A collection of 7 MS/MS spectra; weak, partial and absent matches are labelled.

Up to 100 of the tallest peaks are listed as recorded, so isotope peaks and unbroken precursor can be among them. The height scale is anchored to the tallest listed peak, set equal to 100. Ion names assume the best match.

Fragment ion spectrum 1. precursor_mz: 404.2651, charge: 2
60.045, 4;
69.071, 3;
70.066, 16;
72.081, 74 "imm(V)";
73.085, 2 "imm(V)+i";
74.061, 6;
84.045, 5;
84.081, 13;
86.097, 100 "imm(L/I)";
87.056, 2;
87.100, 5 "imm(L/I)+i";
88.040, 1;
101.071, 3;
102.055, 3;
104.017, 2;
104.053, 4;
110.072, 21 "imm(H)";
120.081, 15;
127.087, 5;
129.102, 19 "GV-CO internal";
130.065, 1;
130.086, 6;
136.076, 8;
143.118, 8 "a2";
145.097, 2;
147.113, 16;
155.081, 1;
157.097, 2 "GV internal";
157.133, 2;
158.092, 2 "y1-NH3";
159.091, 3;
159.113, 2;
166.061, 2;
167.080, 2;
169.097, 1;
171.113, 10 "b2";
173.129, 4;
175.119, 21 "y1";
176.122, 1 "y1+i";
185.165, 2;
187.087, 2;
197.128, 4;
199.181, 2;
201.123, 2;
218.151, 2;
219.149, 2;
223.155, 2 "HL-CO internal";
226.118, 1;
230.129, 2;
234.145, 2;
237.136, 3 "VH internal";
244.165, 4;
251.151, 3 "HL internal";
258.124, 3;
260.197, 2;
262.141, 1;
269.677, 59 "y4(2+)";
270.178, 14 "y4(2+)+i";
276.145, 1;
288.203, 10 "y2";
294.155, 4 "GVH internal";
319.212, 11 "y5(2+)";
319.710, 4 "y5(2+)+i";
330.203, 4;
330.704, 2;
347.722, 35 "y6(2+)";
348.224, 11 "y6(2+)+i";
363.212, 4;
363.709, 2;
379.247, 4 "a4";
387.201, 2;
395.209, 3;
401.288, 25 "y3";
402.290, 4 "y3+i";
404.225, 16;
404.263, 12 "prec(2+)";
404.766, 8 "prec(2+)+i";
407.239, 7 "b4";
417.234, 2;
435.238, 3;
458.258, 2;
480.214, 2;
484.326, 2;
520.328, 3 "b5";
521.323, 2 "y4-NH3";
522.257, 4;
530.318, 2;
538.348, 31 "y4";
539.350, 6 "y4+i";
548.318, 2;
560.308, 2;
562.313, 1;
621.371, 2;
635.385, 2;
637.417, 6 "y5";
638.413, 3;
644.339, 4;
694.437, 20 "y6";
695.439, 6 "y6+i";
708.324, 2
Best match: IGVHLIR
Est. probability: 99%
Also possible: nothing close
PTMs: none
Molecular formula: C37H66N12O8
Bonds covered: 6 of 6
Source protein: DNA-directed RNA polymerase III subunit RPC3 (POLR3C, Q9BUI4)

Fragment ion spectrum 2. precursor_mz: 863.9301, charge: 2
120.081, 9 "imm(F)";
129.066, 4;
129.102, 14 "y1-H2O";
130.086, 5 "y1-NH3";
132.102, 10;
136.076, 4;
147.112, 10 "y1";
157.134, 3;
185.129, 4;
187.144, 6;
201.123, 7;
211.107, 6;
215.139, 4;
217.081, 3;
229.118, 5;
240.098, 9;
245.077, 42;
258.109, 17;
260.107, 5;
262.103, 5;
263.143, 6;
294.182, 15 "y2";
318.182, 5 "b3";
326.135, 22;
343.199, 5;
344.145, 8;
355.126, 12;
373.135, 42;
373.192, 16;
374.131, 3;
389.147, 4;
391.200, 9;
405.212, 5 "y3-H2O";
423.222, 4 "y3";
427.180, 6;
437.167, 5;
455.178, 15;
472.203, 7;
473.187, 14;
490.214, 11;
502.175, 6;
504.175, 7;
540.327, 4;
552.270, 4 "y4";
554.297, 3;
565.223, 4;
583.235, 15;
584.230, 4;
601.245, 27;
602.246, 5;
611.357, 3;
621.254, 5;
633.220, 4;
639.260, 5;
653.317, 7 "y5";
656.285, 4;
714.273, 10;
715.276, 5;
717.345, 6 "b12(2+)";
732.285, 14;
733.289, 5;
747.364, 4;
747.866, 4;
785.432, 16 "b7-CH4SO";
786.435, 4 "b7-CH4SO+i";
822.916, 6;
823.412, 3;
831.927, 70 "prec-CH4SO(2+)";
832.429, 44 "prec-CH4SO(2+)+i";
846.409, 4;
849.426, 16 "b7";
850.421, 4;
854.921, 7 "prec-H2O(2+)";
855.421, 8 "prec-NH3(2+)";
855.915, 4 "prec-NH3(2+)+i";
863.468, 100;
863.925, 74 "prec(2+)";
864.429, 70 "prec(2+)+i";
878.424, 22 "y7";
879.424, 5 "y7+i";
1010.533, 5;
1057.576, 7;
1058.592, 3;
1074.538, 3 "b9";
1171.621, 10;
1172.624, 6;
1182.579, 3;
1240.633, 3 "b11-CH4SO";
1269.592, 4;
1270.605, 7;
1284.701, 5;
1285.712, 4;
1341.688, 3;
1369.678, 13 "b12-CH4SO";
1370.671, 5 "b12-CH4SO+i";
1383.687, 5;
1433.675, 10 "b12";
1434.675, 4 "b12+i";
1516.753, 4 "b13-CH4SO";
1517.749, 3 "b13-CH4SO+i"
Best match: FGIIM[+15.9949]RDPQTEEFK
Est. probability: 99%
Also possible: nothing close
PTMs: oxidation on M5
Molecular formula: C77H119N19O24S
Bonds covered: 7 of 13
Source protein: 17S U2 SnRNP complex component HTATSF1 (HTATSF1, O43719)

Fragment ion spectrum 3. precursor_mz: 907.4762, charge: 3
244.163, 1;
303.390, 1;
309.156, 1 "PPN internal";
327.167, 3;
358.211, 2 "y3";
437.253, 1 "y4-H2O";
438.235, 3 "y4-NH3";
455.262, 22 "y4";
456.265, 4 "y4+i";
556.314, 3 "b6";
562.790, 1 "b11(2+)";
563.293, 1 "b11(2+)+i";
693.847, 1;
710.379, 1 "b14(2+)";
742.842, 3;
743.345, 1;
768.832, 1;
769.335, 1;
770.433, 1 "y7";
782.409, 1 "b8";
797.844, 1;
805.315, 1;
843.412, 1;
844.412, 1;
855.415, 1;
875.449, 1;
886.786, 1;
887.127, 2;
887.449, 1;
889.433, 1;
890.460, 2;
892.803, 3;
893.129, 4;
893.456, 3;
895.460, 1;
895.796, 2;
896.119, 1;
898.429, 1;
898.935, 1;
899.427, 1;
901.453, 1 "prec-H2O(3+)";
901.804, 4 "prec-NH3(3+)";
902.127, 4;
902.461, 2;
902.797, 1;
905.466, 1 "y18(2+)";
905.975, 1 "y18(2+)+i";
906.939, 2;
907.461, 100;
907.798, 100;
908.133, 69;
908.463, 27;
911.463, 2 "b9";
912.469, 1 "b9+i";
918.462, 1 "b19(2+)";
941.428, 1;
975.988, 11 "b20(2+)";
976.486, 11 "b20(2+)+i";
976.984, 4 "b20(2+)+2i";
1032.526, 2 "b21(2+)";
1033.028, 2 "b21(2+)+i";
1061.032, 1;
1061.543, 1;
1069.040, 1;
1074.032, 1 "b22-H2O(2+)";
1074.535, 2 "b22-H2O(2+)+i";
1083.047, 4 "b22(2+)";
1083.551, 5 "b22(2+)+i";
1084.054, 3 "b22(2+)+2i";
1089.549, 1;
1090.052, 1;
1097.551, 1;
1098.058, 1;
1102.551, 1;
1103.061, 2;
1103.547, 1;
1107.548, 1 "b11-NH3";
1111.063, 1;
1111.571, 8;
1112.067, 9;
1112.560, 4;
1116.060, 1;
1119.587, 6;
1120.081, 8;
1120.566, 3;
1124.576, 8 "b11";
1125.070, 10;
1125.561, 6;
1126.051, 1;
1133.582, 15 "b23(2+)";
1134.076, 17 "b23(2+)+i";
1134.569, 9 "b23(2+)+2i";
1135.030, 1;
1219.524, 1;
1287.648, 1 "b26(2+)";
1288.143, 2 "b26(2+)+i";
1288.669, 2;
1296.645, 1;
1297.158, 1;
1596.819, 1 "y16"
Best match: SAGIARPEEGRPVVSGTGNDITTPPNK
Est. probability: 99%
Also possible: nothing close
PTMs: none
Molecular formula: C114H190N36O41
Bonds covered: 12 of 26

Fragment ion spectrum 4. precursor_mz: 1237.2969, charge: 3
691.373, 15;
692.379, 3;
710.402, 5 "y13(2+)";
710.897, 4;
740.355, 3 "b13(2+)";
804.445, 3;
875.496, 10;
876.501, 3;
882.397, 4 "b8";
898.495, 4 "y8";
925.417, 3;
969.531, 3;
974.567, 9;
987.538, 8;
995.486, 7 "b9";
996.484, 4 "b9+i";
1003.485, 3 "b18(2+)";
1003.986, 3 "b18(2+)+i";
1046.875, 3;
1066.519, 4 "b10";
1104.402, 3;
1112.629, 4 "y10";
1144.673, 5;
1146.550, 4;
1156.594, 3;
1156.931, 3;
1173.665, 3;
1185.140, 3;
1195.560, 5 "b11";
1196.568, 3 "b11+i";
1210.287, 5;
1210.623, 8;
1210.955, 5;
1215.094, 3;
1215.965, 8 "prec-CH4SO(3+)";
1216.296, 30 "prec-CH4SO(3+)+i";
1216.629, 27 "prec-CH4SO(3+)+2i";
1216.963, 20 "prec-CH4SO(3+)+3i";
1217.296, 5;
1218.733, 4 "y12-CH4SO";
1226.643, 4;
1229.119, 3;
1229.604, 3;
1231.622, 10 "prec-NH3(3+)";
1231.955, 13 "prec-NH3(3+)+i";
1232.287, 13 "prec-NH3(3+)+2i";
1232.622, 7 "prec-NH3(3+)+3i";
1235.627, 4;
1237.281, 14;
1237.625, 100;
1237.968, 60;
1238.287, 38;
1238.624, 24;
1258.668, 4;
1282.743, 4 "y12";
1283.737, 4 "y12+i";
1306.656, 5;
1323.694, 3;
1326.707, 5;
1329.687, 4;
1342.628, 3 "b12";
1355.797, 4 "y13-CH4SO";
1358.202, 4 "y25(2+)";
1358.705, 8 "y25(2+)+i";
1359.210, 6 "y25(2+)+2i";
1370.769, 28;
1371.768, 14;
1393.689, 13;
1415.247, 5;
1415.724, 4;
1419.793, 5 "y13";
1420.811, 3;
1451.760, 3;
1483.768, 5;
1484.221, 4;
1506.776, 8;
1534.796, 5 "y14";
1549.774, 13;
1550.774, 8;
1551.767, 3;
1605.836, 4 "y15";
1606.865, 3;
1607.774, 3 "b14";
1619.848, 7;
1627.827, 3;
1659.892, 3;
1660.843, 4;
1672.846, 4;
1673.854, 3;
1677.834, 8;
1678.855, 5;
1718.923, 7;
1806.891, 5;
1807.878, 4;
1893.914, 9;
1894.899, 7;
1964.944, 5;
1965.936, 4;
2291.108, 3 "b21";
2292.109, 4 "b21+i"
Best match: NETLDATHLAEFHQIEGVVADHGLTLGHLM[+15.9949]GVLR
Est. probability: 99%
Also possible: nothing close
PTMs: oxidation on M30
Molecular formula: C162H257N47O51S
Bonds covered: 14 of 33
Source protein: Phenylalanine--tRNA ligase alpha subunit (FARSA, Q9Y285)

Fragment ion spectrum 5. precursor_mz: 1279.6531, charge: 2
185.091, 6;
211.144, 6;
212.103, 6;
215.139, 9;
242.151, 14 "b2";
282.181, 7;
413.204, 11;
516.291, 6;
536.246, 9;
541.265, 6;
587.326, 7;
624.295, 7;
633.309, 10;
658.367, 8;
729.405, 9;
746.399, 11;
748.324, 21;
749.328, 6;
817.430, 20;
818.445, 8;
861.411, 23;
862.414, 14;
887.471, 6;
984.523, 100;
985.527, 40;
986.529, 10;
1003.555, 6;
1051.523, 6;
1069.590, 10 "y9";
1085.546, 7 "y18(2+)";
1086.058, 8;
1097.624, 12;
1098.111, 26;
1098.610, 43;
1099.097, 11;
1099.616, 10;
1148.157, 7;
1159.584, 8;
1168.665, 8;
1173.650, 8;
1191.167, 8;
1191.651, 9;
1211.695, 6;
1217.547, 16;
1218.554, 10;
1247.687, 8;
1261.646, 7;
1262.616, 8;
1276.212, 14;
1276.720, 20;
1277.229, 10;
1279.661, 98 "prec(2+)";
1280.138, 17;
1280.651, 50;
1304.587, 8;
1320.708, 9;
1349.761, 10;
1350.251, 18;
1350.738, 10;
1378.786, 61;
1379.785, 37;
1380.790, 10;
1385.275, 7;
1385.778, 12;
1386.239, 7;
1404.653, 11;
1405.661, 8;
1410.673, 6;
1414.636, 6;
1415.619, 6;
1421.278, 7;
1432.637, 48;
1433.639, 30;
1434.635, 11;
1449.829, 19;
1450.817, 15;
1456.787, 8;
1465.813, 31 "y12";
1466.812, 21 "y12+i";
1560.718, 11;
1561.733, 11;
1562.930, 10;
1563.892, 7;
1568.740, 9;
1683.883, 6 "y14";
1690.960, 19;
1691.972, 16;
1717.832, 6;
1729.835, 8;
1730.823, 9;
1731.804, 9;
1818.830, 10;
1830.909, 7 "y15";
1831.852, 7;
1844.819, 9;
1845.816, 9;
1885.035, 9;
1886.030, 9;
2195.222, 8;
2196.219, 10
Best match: IQFPIEM[+15.9949]SMPWILTDHILETK
Est. probability: 80%
Also possible: IQFPIEMSM[+15.9949]PWILTDHILETK 10%
Same sequence; the site is what is uncertain.

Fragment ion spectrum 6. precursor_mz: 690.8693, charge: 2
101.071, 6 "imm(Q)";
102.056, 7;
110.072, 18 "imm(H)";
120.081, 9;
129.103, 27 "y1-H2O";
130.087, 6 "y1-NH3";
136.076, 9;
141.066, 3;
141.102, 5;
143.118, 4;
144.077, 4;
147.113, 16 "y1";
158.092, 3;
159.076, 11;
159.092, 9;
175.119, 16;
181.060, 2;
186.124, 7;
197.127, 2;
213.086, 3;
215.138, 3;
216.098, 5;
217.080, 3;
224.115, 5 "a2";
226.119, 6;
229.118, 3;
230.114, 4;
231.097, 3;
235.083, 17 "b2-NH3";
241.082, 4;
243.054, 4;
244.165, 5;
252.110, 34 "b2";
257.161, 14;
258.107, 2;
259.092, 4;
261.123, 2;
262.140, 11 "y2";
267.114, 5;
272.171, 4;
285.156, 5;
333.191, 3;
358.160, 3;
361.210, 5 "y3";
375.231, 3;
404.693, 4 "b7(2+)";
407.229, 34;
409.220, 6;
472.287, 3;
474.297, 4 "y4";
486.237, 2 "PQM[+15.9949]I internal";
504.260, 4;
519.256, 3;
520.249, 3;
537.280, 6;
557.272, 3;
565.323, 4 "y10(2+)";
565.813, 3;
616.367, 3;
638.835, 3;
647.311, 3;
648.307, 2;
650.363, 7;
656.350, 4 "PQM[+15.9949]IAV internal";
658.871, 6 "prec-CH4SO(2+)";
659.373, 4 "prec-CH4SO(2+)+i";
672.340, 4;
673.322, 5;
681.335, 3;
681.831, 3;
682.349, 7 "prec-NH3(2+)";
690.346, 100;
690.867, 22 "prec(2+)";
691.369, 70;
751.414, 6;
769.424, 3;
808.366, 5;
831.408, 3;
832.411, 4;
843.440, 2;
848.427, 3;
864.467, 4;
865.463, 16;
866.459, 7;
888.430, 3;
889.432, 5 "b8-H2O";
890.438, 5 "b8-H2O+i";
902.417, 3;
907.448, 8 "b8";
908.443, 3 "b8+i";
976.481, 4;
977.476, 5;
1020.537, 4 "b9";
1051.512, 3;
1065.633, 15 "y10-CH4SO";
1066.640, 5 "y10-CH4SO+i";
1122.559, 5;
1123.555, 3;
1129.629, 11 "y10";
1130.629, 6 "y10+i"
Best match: NHPQM[+15.9949]IAVLVDK
Est. probability: 99%
Also possible: nothing close
PTMs: oxidation on M5
Molecular formula: C60H101N17O18S
Bonds covered: 6 of 11
Source protein: Nuclear cap-binding protein subunit 1 (NCBP1, Q09161)

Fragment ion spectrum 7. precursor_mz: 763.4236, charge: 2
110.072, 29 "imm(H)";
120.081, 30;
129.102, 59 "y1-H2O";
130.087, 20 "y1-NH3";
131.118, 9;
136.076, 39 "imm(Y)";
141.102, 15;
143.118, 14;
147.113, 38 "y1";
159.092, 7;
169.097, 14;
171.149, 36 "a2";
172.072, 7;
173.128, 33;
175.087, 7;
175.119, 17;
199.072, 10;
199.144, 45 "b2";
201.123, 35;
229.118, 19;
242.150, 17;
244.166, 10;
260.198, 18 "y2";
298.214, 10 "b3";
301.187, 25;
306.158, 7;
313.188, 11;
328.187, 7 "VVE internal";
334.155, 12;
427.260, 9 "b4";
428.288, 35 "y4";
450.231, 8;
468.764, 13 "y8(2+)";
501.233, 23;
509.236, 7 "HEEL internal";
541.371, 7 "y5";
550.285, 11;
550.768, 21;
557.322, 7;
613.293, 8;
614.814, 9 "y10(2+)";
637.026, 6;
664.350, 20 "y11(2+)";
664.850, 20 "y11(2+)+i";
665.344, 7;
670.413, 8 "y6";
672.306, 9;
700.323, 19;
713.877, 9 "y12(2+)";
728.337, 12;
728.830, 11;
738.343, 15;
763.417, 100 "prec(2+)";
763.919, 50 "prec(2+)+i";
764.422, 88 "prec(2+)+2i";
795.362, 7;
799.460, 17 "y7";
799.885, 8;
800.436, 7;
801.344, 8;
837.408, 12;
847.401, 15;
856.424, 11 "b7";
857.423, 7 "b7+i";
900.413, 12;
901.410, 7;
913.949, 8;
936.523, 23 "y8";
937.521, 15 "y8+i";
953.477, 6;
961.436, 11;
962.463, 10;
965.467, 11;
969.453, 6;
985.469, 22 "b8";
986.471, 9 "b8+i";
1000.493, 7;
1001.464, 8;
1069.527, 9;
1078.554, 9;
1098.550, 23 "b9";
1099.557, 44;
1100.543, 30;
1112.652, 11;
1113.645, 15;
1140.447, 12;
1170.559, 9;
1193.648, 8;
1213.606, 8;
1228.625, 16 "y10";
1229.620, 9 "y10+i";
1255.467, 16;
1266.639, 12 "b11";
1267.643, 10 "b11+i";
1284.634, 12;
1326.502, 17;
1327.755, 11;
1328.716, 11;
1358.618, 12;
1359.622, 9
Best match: VVVEYHEELPALK
Est. probability: 99%
Also possible: nothing close
PTMs: none
Molecular formula: C71H112N16O21
Bonds covered: 11 of 12
Source protein: Nuclear cap-binding protein subunit 3 (NCBP3, Q53F19)

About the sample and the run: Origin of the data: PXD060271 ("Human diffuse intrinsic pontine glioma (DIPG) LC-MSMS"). Organism: Homo sapiens. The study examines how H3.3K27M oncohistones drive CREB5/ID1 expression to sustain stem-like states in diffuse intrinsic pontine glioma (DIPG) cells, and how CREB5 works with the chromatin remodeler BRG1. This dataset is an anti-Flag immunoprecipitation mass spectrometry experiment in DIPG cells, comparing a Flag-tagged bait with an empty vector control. Conditions of this sample: material: cells; extract: anti-Flag immunoprecipitation. The proteins were cleaved with trypsin. The mass spectrometer used was Q Exactive HF, with HCD as the fragmentation method.